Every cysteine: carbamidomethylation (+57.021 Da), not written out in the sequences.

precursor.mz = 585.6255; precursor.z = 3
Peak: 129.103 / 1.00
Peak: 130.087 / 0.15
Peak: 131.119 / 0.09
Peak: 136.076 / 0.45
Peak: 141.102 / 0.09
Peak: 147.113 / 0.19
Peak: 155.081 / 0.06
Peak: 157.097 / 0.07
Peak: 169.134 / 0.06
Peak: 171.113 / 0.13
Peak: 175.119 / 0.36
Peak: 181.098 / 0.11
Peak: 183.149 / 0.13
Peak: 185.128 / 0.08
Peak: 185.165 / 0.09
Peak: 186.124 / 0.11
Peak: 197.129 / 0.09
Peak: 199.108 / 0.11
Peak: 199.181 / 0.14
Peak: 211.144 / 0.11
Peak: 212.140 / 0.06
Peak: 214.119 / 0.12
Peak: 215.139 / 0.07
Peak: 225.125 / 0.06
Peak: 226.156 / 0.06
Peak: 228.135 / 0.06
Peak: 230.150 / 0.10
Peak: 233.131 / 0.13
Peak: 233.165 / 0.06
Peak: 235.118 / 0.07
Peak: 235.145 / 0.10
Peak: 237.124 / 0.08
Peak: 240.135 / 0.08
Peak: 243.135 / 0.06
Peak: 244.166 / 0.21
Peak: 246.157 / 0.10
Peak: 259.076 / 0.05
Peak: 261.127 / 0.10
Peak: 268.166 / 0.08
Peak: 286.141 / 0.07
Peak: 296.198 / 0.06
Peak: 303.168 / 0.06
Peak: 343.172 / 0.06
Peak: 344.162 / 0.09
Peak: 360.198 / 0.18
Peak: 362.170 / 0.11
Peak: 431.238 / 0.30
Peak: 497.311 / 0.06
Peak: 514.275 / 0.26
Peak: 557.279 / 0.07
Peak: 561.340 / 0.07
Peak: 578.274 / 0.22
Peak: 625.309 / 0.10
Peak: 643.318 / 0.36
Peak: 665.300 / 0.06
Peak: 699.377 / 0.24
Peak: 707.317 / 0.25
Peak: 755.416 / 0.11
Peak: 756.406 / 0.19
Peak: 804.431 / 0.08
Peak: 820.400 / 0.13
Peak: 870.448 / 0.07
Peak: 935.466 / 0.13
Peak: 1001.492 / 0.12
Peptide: TKPTYVGGMLEM[Oxidation]ANAR (98%)
Modifications: oxidation on M12; Elemental formula: C74H123N21O24S2; Theoretical neutral mass: 1753.8491 Da; Mass error: +3.2 ppm; Share of listed intensity explained: 42%; Backbone bonds with an ion: 9 of 15; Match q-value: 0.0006; Source protein: Tetracenomycin polyketide synthesis 8-O-methyl transferase TcmO (tcmO, A0A0K2GC41); Location: 90-105; Neutral mass: 1753.855 Da
Ions assigned: 175.12 -> y1, 246.16 -> y2, 360.20 -> y3, 431.24 -> y4, 578.27 -> y5, 707.32 -> y6, 820.40 -> y7, 230.15 -> b2, 804.43 -> b8, 935.47 -> b9, 343.17 -> y3-NH3, 514.28 -> y5-CH4SO, 643.32 -> y6-CH4SO, 756.41 -> y7-CH4SO, 1001.49 -> y10-CH4SO, 212.14 -> b2-H2O, 214.12 -> internal-VGG, 344.16 -> internal-PTY-H2O, 362.17 -> internal-PTY, 136.08 -> imm Y

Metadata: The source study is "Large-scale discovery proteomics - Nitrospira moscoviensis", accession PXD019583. Sample source (organism): Nitrospira moscoviensis. Recorded for this sample: strain: M-1; genome: NZ_CP011801.1; material: cells; medium: NOB mineral salts medium with nitrite; setting: membrane bioreactor, steady state; extract: membrane protein fraction (DDM solubilised). Proteolysis was carried out with trypsin. Source instrument: Q Exactive.